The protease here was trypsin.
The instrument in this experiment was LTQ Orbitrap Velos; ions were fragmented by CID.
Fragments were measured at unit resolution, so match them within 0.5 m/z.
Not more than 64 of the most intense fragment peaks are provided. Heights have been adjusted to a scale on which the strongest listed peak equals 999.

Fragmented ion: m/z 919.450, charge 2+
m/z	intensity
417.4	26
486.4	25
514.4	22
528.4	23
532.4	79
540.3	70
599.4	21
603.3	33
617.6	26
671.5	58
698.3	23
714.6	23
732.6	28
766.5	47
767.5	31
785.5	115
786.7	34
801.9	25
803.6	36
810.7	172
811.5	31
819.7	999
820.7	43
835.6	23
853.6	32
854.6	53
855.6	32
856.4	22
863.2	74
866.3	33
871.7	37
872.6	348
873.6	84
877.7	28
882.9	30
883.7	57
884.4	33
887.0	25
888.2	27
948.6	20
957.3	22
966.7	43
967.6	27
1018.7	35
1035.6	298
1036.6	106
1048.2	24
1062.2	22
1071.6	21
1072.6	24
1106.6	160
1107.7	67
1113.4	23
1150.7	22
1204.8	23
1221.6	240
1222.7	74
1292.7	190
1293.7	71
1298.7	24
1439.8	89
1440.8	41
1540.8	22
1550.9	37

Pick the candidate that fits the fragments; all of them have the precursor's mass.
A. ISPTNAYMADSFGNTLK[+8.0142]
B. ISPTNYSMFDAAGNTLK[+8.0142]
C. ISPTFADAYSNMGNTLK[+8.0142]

Selected: C, ISPTFADAYSNMGNTLK[+8.0142]. Counting the matched b and y ions gives 6 for A, 6 for B and 17 for C.

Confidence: 99%
Marked peaks: 528.4 -> b5-H2O | 540.3 -> y5 | 599.4 -> b6-H2O | 617.6 -> b6 | 671.5 -> y6 | 732.6 -> b7 | 785.5 -> y7 | 786.7 -> y7 isotope | 803.6 -> b8 | 810.7 -> y15-H2O++ | 819.7 -> y15++ | 854.6 -> y8-H2O | 872.6 -> y8 | 873.6 -> y8 isotope | 948.6 -> b9-H2O | 966.7 -> b9 | 967.6 -> b9 isotope | 1018.7 -> y9-NH3 | 1035.6 -> y9 | 1036.6 -> y9 isotope | 1106.6 -> y10 | 1107.7 -> y10 isotope | 1150.7 -> b11-NH3 | 1221.6 -> y11 | 1222.7 -> y11 isotope | 1292.7 -> y12 | 1293.7 -> y12 isotope | 1298.7 -> b12 | 1439.8 -> y13 | 1440.8 -> y13 isotope | 1540.8 -> y14